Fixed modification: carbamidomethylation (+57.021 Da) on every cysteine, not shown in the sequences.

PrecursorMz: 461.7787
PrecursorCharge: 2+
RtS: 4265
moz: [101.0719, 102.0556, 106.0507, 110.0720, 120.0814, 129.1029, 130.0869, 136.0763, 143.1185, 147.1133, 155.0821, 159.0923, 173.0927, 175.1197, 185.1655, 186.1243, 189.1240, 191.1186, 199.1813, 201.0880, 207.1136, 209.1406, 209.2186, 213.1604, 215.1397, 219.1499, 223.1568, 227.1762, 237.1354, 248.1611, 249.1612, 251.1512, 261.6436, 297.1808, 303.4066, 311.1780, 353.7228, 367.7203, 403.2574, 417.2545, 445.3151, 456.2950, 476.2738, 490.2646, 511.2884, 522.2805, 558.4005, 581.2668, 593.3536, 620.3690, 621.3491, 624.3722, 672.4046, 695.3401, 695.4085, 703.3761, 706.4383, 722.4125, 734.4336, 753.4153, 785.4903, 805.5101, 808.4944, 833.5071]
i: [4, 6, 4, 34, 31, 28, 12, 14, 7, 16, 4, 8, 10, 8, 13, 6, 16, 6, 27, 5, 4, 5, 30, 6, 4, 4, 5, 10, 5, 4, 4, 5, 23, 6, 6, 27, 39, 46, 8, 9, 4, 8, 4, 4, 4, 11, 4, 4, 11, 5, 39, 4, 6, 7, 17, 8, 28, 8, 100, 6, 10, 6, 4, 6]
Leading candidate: HLRDVLVA - 99%
Modifications: none; Elemental formula: C41H71N13O11; Error: +3.5 ppm; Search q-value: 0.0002; From protein: BcDNA.GH08312 (Sap-r, Q9Y125); Location: 296-303; Neutral mass: 921.543 Da; Residues whose order the peaks leave open: R3-D4
Labelled peaks:
110.0720 Imm-H
185.1655 internal-VL-CO
189.1240 y2
213.1604 internal-VL
223.1568 a2
251.1512 b2
261.6436 b4²⁺
311.1780 b5²⁺
367.7203 b6²⁺
417.2545 b7²⁺
522.2805 b4
593.3536 a5
621.3491 b5
672.4046 y6
706.4383 a6
734.4336 b6
785.4903 y7
805.5101 a7
833.5071 b7

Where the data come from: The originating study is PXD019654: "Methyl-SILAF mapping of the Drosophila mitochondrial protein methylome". The origin of the sample is Drosophila melanogaster. The protease here was trypsin. How were the ions fragmented? By HCD.